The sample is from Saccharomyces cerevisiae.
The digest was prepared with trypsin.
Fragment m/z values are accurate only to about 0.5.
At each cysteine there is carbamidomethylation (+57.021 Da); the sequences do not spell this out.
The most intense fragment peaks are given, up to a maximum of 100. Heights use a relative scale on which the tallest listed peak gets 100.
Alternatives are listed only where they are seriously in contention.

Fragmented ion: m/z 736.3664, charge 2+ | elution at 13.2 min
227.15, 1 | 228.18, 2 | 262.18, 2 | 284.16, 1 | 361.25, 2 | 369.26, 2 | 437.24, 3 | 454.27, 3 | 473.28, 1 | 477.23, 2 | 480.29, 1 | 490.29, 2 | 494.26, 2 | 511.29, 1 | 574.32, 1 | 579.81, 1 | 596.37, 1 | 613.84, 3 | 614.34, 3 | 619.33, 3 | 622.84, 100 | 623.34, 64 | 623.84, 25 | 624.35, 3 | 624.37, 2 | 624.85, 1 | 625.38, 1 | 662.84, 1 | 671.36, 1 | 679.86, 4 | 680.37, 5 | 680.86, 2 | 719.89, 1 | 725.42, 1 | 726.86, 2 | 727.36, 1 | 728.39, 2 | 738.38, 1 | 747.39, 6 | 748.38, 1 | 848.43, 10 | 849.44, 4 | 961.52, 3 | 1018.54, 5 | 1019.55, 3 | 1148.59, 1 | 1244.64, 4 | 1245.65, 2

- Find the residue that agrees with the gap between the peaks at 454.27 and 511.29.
  The gap equals 57.02 and corresponds to glycine (G), which has a residue mass of 57.02.

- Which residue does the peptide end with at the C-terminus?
  K, lysine.

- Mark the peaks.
  b2 (228.18); y2 (262.18); y3 (361.25); b4-NH3 (437.24); b4 (454.27); y4 (490.29); b5-NH3 (494.26); b5 (511.29); y11-H2O^2+ (613.84); y5 (619.33); y11^2+ (622.84); b6 (624.35); y12^2+ (679.86); b7 (725.42); y6 (747.39); y6 isotope (748.38); y7 (848.43); y7 isotope (849.44); y8 (961.52); y9 (1018.54); y9 isotope (1019.55); y11 (1244.64); y11 isotope (1245.65)

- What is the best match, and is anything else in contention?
  1) LNPEGLTQEEVDK - very high

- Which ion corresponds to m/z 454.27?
  The ion b4 gives the peak at m/z 454.27; it corresponds to the first 4 residues (LNPE), charge 1+.